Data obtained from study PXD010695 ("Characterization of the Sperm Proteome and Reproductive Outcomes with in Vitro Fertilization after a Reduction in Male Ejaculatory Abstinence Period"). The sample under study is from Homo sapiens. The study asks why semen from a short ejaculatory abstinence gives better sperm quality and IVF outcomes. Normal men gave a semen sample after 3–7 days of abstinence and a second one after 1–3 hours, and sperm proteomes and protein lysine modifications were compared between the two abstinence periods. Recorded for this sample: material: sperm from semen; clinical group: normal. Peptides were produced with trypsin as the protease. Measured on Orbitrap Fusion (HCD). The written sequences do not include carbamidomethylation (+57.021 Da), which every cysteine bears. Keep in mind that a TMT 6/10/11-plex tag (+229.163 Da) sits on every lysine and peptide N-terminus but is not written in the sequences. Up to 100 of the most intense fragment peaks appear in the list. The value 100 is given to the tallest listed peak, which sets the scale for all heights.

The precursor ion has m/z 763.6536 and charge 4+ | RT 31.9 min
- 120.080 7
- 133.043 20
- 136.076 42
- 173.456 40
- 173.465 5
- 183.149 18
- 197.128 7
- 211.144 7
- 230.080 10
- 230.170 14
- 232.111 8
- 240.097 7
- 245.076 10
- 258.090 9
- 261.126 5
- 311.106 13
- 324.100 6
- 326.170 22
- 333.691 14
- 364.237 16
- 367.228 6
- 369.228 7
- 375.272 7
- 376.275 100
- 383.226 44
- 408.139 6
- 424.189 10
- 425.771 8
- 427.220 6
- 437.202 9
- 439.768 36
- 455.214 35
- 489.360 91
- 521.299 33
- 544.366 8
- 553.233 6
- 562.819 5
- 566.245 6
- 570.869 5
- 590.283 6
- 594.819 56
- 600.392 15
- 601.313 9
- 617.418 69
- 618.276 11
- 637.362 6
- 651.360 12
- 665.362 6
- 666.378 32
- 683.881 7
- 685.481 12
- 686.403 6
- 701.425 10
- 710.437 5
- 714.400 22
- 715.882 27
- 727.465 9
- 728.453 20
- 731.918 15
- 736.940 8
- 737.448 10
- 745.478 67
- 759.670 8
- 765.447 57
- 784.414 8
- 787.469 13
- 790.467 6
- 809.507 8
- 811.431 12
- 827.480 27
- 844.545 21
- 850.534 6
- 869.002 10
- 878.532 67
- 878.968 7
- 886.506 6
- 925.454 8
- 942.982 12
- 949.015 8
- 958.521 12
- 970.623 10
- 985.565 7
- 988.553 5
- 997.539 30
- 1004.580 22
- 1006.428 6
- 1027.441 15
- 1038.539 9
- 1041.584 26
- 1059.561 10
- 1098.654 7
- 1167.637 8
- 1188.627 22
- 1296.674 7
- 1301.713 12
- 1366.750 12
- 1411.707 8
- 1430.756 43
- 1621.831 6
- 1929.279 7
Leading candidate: HGLEVIYM(+15.99)IEPIDEYCVQQLK, 0.99
Mods: oxidation on M8; Elemental formula: C132[13C]8H221N29[15N]2O40S2; Monoisotopic mass: 3050.5863 Da; Precursor error: -0.3 ppm; Matched intensity: 70%; Backbone bonds with an ion: 17 of 20; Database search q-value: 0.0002; Neutral mass: 3050.585 Da; Residues whose order the peaks leave open: G2-E4, P11-I12
Ion assignments:
376.275,y1
489.360,y2
617.418,y3
878.532,b6
745.478,y4
765.447,b5
594.819,b8^2+
383.226,b5^2+
1430.756,b10
136.076,Imm-Y
439.768,b6^2+
455.214,int(EPID)
521.299,b7^2+
666.378,b4
715.882,b10^2+
1041.584,b7
1004.580,y6
1188.627,b8
326.170,int(PID)
844.545,y5
133.043,Imm-C(cam)
728.453,y4-NH3
183.149,int(PI-CO)
600.392,y3-NH3
230.170,tag ion
333.691,b4^2+
311.106,int(YM(+15.99))
811.431,y11^2+
1301.713,b9
651.360,b9^2+
942.982,b14^2+
1366.750,b10-CH4SO
618.276,int(PIDEY)
424.189,int(IYM(+15.99))
737.448,a5
245.076,int(DE)
727.465,y4-H2O
1411.707,y9
1167.637,y7
211.144,int(PI)
1296.674,y8
1621.831,y11
553.233,int(YM(+15.99)IE)
367.228,b1
408.139,int(DEY)
850.534,a6
324.100,int(YC)
261.126,int(M(+15.99)I)